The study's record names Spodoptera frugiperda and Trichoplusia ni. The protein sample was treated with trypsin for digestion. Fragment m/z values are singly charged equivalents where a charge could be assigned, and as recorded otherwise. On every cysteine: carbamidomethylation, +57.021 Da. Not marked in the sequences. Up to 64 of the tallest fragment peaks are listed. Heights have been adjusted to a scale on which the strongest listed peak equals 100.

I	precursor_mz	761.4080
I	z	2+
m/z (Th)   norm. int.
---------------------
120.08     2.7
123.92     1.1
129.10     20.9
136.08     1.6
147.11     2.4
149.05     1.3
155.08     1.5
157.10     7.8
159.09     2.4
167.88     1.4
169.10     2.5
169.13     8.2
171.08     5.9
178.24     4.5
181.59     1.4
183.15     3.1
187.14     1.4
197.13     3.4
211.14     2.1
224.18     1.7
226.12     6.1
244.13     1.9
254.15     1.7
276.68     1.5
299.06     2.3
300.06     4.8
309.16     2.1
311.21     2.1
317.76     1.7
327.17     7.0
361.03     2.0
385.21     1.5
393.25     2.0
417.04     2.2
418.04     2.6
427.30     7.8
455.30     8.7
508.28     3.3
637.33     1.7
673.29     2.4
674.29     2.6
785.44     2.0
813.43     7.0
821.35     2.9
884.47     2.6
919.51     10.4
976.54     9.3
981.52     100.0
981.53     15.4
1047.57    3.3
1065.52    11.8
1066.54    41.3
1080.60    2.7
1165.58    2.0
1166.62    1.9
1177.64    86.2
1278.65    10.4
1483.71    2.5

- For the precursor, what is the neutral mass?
  1520.801 Da = 2 × (m/z − 1.00728).

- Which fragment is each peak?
  y(6) at 813.43; y(7) +A at 884.47; y(8) +P at 981.52; y(9) +V at 1080.60; y(10) +P at 1177.64; b(2) +GV at 157.10; b(3) +S at 244.13; b(3)-H2O at 226.12; b(4)-H2O at 327.17; b(12)-H2O at 1166.62; a(2) at 129.10; internal PA at 169.10; internal PV-CO at 169.13; internal PV at 197.13; internal VSTP at 385.21; imm(F) at 120.08; imm(Y) at 136.08

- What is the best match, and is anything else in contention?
  GVSTPVPASFLQYR
ID confidence: 0.99

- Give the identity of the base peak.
  The peak at m/z 981.52 is the ion y(8), which here means the last 8 residues (PASFLQYR), charge 1+.

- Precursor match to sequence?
  The m/z should be 761.4066 in theory, so the error is +1.8 ppm.

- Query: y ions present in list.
  y6, y7, y8, y9 and y10.